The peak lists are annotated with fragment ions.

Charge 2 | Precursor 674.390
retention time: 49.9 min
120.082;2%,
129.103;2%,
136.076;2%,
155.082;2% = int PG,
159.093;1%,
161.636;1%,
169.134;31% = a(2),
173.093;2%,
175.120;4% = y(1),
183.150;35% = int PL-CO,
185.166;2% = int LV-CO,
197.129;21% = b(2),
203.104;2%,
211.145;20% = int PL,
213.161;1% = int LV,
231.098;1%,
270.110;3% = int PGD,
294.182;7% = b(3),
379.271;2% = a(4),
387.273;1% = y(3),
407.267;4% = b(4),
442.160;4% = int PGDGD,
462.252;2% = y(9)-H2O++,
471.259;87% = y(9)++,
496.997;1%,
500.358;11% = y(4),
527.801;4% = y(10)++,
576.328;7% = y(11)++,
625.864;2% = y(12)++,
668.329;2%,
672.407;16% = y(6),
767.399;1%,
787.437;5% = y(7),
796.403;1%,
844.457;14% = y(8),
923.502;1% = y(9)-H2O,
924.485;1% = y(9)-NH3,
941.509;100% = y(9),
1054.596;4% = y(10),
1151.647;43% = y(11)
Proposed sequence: PVPLPGDGDLLVR 0.99
Mods: none | Calculated monoisotopic mass: 1346.7558 Da | Bond coverage: 10 of 12 | Protein: Prostaglandin reductase 3 (PTGR3, Q8N4Q0) | Protein positions: 56-68 | Species: Homo sapiens | Neutral mass: 1346.765 Da | Order taken from the database: G8-D9, L11-V12

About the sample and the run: In terms of species, the sample is from Homo sapiens. MS2 fragmentation method: HCD.